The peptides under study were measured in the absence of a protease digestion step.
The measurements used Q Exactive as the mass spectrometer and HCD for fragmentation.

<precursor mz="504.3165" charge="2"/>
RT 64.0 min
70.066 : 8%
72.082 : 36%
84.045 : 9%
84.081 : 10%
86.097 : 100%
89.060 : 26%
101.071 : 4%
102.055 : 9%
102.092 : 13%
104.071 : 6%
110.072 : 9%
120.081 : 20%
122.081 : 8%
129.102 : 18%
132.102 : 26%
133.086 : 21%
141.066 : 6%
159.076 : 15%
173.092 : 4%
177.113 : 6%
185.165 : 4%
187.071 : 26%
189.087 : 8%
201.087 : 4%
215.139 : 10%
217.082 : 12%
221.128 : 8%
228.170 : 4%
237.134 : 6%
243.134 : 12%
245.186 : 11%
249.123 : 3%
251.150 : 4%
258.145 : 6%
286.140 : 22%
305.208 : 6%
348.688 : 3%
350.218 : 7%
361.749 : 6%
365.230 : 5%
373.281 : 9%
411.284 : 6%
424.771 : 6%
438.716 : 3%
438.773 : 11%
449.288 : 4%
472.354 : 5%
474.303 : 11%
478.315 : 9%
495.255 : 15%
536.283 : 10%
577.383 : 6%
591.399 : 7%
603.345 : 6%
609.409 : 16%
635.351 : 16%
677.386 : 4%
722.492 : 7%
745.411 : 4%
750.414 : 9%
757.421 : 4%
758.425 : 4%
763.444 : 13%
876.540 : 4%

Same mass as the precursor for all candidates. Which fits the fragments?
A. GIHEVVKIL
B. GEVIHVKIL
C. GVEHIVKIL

Answer B: GEVIHVKIL. Series b and y, matched ions: 9 for A, 15 for B and 12 for C.

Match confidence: 99%
Ion assignments: 86.10 (Imm-L/I), 72.08 (Imm-V), 187.07 (b2), 132.10 (y1), 286.14 (b3), 635.35 (b6), 609.41 (y5), 159.08 (a2), 763.44 (b7), 245.19 (y2), 438.77 (b8 2+), 84.08 (Imm-K-NH3), 536.28 (b5), 102.06 (Imm-E), 84.05 (Imm-E-H2O), 373.28 (y3), 478.32 (internal IHVK), 110.07 (Imm-H), 350.22 (internal VIH), 722.49 (y6), 237.13 (internal HV), 411.28 (y7 2+), 258.15 (a3), 305.21 (y5 2+), 361.75 (y6 2+), 365.23 (internal HVK), 472.35 (y4), 449.29 (internal VIHV), 228.17 (internal VK), 251.15 (internal IH)